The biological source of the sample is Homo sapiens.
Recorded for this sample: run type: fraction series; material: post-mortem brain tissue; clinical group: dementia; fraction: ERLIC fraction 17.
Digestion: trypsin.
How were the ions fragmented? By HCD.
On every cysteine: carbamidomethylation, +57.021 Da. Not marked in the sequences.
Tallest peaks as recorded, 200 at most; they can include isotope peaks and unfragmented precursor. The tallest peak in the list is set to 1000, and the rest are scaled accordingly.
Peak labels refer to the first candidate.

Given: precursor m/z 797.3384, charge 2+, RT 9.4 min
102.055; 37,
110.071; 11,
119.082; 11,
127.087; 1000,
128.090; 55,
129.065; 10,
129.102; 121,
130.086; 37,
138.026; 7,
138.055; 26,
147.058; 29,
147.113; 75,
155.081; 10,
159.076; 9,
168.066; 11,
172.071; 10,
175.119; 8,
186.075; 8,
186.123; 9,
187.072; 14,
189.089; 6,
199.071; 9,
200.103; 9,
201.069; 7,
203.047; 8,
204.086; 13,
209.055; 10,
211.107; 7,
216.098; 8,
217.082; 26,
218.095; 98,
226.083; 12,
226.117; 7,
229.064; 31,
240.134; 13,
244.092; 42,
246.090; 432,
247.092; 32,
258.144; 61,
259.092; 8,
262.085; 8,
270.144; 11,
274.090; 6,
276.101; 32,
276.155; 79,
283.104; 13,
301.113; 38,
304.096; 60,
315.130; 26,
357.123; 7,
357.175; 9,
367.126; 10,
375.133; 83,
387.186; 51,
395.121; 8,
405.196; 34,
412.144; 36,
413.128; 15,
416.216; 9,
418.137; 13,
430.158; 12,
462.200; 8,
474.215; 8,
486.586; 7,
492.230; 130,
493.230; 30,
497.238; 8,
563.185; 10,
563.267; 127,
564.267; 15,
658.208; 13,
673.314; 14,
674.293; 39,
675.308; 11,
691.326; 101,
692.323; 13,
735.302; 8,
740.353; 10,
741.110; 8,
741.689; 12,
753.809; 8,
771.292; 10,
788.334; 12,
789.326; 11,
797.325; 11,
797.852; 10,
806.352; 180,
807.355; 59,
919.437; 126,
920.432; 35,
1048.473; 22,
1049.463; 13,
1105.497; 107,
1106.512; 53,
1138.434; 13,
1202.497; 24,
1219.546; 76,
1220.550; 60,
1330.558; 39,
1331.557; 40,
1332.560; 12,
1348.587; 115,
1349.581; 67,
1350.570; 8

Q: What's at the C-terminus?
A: Lysine (K)

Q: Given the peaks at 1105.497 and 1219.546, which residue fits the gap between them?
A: Gap: 114.049 | Match: asparagine (N) | Residue mass: 114.043

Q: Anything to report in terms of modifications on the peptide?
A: Yes, this peptide carries carbamylation on the N-terminus.

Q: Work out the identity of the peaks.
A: 102.055 -> imm. E, 129.102 -> y1-18, 130.086 -> y1-17, 147.113 -> y1, 159.076 -> int(AS), 172.071 -> int(NG), 187.072 -> int(GE), 189.089 -> int(SE-28), 199.071 -> int(SE-18), 200.103 -> int(QA), 216.098 -> int(EN-28), 217.082 -> int(SE), 218.095 -> a2, 226.083 -> int(EN-18), 244.092 -> int(EN), 246.090 -> b2, 247.092 -> b2 iso1, 258.144 -> y2-18, 259.092 -> int(EE), 276.155 -> y2, 283.104 -> int(ENG-18), 301.113 -> int(ENG), 315.130 -> int(DQA), 357.123 -> b3-18, 357.175 -> int(IDQ), 375.133 -> b3, 387.186 -> y3-18, 405.196 -> y3, 430.158 -> int(ENGE), 474.215 -> y4-18, 492.230 -> y4, 493.230 -> y4 iso1, 563.267 -> y5, 564.267 -> y5 iso1, 658.208 -> b6-17, 673.314 -> y6-18, 674.293 -> y6-17, 691.326 -> y6, 692.323 -> y6 iso1, 771.292 -> b7-17, 789.326 -> y7-17, 806.352 -> y7, 807.355 -> y7 iso1, 919.437 -> y8, 920.432 -> y8 iso1, 1048.473 -> y9, 1105.497 -> y10, 1219.546 -> y11, 1220.550 -> y11 iso1, 1331.557 -> y12-17, 1332.560 -> y12-17 iso1, 1348.587 -> y12, 1349.581 -> y12 iso1

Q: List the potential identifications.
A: [Carbamyl]-AMENGEIDQASEEK
Match probability: 99%

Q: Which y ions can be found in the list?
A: y1, y2, y3, y4, y5, y6, y7, y8, y9, y10, y11 and y12.

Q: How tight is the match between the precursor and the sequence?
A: m/z (calc) = 797.3385; error = -0.1 ppm.

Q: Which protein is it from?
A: Oxysterol-binding protein-related protein 1 (OSBPL1A, Q9BXW6), residues 880 to 893.